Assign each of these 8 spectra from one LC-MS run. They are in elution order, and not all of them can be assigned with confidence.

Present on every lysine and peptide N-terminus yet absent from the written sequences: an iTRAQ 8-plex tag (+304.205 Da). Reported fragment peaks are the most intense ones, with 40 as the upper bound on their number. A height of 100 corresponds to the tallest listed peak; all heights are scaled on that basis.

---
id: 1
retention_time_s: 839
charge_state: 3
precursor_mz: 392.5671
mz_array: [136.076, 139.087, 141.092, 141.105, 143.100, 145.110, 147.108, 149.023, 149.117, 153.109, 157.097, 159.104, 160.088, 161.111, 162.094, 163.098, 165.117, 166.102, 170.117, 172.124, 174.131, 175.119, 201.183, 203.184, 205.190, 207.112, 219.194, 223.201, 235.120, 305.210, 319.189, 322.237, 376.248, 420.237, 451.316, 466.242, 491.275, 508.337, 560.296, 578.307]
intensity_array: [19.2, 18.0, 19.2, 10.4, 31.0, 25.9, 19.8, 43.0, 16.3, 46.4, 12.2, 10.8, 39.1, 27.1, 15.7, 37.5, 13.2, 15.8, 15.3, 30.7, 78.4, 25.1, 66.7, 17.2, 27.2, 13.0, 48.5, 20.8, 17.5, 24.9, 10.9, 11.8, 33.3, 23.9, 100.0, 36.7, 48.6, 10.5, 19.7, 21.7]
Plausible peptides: unassigned
Observed mass: 1174.679 Da

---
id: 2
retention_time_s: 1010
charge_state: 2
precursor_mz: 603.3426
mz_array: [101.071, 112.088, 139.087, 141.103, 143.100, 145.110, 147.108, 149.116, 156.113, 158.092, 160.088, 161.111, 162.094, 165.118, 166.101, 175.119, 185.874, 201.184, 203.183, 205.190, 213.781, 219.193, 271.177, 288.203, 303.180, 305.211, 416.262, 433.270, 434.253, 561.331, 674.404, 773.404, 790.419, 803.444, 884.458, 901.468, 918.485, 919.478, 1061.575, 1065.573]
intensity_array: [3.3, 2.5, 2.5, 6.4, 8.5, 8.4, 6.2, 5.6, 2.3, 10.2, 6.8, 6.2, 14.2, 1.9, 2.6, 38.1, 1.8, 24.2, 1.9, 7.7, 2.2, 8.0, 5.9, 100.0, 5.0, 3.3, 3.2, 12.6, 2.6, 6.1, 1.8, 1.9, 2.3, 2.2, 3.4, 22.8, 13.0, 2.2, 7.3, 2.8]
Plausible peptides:
#1 QQLEDLR - moderate
Observed mass: 1204.671 Da
Peak assignments:
288.203  y2
175.119  y1
901.468  b5-NH3
918.485  b5
433.270  b1
158.092  y1-NH3
561.331  b2
271.177  y2-NH3
305.211  cleaved tag
101.071  imm Q
112.088  imm R-NH3
803.444  b4
773.404  y6
674.404  b3

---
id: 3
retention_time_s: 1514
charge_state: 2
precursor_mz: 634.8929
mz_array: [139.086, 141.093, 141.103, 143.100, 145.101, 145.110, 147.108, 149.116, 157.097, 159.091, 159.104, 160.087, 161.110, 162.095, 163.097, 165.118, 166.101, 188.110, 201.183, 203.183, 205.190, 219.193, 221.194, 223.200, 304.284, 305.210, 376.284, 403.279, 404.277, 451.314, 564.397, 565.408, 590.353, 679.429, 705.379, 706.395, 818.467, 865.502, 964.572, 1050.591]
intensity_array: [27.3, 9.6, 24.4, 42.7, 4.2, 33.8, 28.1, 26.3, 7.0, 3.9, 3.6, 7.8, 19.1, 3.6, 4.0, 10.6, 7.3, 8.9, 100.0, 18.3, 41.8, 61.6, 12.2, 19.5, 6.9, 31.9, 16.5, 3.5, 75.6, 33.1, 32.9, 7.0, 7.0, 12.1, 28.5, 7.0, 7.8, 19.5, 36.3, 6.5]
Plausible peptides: no peptide assigned
Observed mass: 1267.771 Da

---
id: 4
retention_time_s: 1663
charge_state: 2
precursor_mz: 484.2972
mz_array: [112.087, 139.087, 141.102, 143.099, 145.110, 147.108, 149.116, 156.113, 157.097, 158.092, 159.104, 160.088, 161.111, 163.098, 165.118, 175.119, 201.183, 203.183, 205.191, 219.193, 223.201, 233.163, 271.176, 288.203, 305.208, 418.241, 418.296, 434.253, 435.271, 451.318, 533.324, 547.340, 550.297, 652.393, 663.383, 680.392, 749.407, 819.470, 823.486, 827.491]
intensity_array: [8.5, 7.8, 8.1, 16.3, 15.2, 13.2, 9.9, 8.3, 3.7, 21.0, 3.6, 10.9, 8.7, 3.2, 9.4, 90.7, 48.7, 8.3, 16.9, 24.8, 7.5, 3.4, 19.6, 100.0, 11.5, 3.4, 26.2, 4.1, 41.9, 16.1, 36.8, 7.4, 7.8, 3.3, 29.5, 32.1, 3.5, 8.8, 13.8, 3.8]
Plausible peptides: unknown
Observed mass: 966.580 Da

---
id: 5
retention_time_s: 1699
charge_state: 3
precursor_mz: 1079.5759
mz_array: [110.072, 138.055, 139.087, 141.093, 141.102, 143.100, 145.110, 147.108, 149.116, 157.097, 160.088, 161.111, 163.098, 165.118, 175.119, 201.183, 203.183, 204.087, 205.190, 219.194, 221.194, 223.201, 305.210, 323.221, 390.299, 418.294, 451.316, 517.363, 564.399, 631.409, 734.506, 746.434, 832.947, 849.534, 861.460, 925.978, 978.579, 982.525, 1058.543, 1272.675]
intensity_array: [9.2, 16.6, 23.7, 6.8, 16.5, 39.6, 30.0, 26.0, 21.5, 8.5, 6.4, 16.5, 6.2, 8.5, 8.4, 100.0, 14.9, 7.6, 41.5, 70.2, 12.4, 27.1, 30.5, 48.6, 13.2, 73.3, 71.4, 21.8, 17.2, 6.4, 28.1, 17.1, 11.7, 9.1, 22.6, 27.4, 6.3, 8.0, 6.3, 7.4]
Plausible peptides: no confident match
Observed mass: 3235.706 Da

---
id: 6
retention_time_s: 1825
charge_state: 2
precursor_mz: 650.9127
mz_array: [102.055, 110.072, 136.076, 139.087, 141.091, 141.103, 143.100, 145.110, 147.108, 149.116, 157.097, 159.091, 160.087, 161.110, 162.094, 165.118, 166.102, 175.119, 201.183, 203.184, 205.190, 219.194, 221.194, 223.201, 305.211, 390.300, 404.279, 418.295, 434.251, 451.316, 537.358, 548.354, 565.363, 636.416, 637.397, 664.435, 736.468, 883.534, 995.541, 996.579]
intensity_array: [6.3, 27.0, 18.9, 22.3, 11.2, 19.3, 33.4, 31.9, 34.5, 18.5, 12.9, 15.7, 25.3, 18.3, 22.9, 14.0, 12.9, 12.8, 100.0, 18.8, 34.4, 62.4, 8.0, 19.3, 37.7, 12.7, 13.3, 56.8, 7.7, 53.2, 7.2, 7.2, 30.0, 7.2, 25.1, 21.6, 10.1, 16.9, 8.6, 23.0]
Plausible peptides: unknown
Observed mass: 1299.811 Da

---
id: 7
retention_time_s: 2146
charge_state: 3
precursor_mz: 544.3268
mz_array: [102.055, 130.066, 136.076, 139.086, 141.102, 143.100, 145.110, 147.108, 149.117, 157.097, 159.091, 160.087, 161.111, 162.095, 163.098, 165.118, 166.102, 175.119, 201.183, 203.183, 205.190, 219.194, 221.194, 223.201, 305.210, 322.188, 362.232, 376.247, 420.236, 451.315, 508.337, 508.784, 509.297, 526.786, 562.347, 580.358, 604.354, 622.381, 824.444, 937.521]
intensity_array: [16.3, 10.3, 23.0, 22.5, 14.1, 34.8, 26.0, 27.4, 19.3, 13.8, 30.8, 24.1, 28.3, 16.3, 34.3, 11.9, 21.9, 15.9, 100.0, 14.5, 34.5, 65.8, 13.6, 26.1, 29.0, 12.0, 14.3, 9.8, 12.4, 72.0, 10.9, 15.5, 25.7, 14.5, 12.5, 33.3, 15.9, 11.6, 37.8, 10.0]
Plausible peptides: no reliable match
Observed mass: 1629.959 Da

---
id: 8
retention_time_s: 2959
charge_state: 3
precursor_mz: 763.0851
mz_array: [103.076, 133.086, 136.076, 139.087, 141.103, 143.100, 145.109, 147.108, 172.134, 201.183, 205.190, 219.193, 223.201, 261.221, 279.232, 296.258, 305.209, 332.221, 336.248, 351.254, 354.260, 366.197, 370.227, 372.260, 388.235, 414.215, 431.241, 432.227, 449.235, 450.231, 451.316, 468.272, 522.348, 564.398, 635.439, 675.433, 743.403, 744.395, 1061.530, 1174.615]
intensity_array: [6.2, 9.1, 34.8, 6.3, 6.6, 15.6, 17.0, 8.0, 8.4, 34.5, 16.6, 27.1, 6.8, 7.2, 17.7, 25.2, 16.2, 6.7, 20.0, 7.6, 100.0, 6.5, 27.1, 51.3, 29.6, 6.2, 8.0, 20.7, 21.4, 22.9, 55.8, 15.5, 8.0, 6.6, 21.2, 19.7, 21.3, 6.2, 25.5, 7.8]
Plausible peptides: unidentified
Observed mass: 2286.233 Da

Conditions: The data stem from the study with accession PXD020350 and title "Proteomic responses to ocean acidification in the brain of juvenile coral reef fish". The sample derives from Acanthochromis polyacanthus. The study examines how elevated CO2 (short-term, long-term developmental and inter-generational exposure) affects the brain proteome of 5-week-old juvenile spiny damselfish whose parents were either behaviourally sensitive or tolerant to elevated CO2. Pools of three brains per treatment and parental phenotype were labelled with iTRAQ 8-plex, giving two experiments (two family lines) each mixing four CO2 treatments for two parental phenotypes. Sample conditions: material: whole brain; time: juvenile, 5 weeks old; extract: protein, tryptic peptides, SCX fractionated; mixed channels: control and elevated CO2 (short-term, long-term, inter-generational) for sensitive and tolerant parental phenotypes. Proteins were digested with trypsin. Instrument of acquisition: Q Exactive HF.